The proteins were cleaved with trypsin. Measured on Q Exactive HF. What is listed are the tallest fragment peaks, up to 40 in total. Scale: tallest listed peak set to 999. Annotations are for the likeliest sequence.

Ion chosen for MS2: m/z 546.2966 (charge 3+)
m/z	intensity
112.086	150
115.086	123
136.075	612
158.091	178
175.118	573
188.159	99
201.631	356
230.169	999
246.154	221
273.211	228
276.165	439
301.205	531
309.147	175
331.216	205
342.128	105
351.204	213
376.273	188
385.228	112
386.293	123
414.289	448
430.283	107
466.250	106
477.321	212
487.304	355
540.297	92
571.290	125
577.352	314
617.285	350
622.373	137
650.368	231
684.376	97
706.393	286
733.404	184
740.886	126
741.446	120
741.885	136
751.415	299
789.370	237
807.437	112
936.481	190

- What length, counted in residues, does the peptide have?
  Length: 12 residues.

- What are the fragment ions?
  175.118 (y1+ +R), 331.216 (y2+ +R), 201.631 (y3++ +A), 351.204 (y6++ +LAD), 466.250 (y8++ +TE), 301.205 (b1+ +(tmt)-A), 414.289 (b2+ +L), 577.352 (b3+ +Y), 706.393 (b4+ +E), 807.437 (b5+ +T), 936.481 (b6+ +E), 158.091 (y1-NH3+), 385.228 (y3-NH3+), 571.290 (y5-NH3+), 684.376 (y6-NH3+), 273.211 (a1+), 386.293 (a2+), 540.297 (precursor-H2O+++), 112.086 (immonium R-NH3), 136.075 (immonium Y), 230.169 (whole tag)

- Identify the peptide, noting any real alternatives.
  #1 (tmt)-ALYETELADARR - 0.99